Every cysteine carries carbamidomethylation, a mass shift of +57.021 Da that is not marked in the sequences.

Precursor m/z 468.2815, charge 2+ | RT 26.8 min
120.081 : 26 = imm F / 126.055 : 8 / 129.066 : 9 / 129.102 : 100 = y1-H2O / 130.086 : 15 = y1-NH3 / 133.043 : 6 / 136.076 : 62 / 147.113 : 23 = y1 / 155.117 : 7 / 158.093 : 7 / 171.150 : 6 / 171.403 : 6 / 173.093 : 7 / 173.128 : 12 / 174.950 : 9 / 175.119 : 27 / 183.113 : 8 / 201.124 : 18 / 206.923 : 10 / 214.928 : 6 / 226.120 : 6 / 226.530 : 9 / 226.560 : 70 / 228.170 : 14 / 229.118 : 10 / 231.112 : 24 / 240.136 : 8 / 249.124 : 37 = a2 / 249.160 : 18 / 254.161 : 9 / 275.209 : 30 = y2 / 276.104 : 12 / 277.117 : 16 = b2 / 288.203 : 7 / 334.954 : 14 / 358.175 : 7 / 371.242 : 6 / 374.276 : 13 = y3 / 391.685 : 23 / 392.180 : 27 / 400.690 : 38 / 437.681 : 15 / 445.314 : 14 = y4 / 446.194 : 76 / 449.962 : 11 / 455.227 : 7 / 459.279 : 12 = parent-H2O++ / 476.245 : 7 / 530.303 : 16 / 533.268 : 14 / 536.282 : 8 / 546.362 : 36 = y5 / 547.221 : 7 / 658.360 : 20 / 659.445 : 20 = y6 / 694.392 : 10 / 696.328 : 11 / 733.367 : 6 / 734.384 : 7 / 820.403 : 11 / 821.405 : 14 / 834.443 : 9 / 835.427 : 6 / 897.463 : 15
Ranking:
1. EFLTAVKK	high, 99%
Modified residues: none; Elemental formula: C44H74N10O12; Monoisotopic mass: 934.5488 Da; Error: -0.3 ppm; From protein: Carbohydrate ABC transporter substrate-binding protein, CUT1 family (Ferpe_0815, H9UBN8); Specificity: one end was not made by the enzyme; Order not shown by the fragments: E1-F2

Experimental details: Sample: Fervidobacterium pennivorans DSM 9078. Recorded for this sample: strain: DSM 9078; genome: CP003260. Protease used: trypsin. Spectrometer: Orbitrap Exploris 480.